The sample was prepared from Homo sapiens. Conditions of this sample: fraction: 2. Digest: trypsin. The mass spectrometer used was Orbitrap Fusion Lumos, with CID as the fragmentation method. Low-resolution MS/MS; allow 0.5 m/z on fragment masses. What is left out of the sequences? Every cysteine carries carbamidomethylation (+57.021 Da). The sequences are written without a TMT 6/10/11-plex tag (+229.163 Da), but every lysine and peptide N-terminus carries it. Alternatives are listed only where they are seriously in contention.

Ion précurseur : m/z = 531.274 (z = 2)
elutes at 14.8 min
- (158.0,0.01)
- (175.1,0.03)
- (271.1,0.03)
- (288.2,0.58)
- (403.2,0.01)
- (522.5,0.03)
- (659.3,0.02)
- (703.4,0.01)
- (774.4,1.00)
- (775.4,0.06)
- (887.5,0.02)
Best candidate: EGNEDIR (high)
Mods: only the fixed ones
Calculated mass: 1060.5352 Da
Intensity explained: 99%
Bond coverage: 4 of 6
Neutral mass: 1060.533 Da
Interpreted peaks:
  175.1 y1
  271.1 y2-NH3
  288.2 y2
  403.2 y3
  522.5 precursor-H2O²⁺
  659.3 b4
  703.4 y6
  774.4 b5
  775.4 b5 13C
  887.5 b6